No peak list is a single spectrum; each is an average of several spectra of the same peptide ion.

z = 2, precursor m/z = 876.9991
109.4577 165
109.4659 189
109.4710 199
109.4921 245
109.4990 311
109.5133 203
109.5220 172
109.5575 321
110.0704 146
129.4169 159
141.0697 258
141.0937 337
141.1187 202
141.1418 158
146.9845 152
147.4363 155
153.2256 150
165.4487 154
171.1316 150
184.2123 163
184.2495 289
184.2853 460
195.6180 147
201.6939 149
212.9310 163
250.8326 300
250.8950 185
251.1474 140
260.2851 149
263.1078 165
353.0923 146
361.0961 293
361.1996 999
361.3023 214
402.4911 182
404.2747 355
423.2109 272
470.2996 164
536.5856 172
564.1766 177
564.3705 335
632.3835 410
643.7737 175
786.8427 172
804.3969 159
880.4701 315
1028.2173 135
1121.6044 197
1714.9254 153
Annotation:
  880.47 y(7)
  1121.60 y(9) +IQ
  404.27 b(1) +[+304.2054]-V
  632.38 b(3) +LD
  423.21 y(3)-NH3
  110.07 immonium H
Top hit: [+304.2054]-VLDIQPTEIHQR, 0.90
Mods: an iTRAQ 8-plex tag on the N-terminus
Intensity explained: 15%
Bond coverage: 3 of 11
Source protein: Fructose-1,6-bisphosphatase 1, chloroplastic (CFBP1, P25851)
Residues: 387-398
Order not fixed by the main ion series: L2-D3, I4-Q5, P6-R12

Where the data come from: Organism(s): Arabidopsis thaliana. Fragmented using HCD.